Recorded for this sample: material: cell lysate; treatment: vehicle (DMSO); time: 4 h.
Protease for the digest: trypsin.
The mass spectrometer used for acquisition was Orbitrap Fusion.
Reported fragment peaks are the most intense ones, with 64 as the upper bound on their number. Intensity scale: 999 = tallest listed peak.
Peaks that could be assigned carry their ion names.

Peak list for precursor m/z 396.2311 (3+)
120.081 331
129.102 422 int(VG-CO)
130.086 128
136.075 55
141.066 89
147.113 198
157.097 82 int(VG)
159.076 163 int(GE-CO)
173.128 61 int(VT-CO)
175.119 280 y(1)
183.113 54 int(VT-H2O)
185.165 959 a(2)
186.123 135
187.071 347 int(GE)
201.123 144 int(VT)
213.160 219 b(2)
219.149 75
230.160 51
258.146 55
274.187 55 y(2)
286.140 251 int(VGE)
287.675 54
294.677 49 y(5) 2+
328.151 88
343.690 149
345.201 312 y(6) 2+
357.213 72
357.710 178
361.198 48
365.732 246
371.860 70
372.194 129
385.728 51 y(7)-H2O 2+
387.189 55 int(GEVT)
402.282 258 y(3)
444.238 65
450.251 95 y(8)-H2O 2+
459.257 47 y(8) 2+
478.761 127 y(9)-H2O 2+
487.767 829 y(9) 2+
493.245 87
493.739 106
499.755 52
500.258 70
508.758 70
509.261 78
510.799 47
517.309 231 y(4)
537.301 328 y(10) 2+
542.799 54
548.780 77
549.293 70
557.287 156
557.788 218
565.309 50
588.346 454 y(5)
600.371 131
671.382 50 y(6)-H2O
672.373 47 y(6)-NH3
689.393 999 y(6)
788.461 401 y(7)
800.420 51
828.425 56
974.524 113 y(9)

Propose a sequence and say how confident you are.
IVGEVTADKVR
Posterior probability: 99%